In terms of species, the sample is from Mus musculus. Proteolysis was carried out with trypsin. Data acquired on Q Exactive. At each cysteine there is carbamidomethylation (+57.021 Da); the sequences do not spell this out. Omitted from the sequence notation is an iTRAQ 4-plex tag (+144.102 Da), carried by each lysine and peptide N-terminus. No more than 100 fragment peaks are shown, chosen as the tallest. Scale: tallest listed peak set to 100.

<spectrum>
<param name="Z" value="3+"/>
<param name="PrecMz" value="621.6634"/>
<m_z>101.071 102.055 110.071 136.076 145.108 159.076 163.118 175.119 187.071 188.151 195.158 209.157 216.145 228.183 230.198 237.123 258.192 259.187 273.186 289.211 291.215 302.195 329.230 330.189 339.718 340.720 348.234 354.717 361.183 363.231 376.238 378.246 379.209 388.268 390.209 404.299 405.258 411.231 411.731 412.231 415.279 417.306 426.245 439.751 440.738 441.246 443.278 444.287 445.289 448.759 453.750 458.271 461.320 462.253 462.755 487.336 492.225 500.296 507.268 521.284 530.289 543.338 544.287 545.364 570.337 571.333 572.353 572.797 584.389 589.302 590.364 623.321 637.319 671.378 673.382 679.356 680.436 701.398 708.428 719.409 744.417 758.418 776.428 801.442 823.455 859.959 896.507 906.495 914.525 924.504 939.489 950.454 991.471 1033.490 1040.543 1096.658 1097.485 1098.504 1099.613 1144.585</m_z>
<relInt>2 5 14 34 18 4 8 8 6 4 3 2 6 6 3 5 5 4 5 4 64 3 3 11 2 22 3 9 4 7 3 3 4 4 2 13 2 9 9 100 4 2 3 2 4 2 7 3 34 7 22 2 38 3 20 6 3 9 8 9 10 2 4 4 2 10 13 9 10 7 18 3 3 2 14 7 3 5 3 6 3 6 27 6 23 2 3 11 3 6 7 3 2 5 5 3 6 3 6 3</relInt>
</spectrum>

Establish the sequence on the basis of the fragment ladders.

The precursor's neutral mass is 1861.968 Da, given m/z 621.6634 and charge 3+.

y series, read from the C-terminus, beginning at water plus a proton (19.018):
y1 291.215: +272.197 = K(+144.10)
y2 404.299: +113.084 = L/I
y3 461.320: +57.021 = G
y4 590.364: +129.044 = E
y5 719.409: +129.045 = E
y6 776.428: +57.019 = G
y7 939.489: +163.061 = Y
y8 1040.543: +101.054 = T
From the last y ion to the intact peptide (MH+): 822.43 = unidentified residues

From the N-terminus, the b series, with one proton (1.007) as its origin:
b1 417.306: +416.299 = K(+144.10) with the terminal +144.10
b2 545.364: +128.058 = Q
b3 708.428: +163.064 = Y
b4 823.455: +115.027 = D
b5 924.504: +101.049 = T
b7 1144.585: +220.081 = maybe G + Y; order not shown

The matching peptide is KQYDTYGEEGLK; 1861.979 Da is its calculated mass. Caveat: nothing in these steps tells L from I.

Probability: 0.99
Identified fragments: 101.071 (imm. Q), 102.055 (imm. E), 136.076 (imm. Y), 145.108 (intact tag), 159.076 (internal-GE-CO), 187.071 (internal-GE), 209.157 (b1²⁺), 273.186 (b2²⁺), 291.215 (y1), 354.717 (b3²⁺), 404.299 (y2), 412.231 (b4²⁺), 417.306 (b1), 453.750 (b5-H2O²⁺), 461.320 (y3), 462.755 (b5²⁺), 544.287 (b6²⁺), 545.364 (b2), 572.353 (y4-H2O), 572.797 (b7²⁺), 590.364 (y4), 637.319 (b8²⁺), 680.436 (a3), 701.398 (y5-H2O), 708.428 (b3), 719.409 (y5), 758.418 (y6-H2O), 776.428 (y6), 823.455 (b4), 896.507 (a5), 906.495 (b5-H2O), 924.504 (b5), 939.489 (y7), 1040.543 (y8), 1144.585 (b7)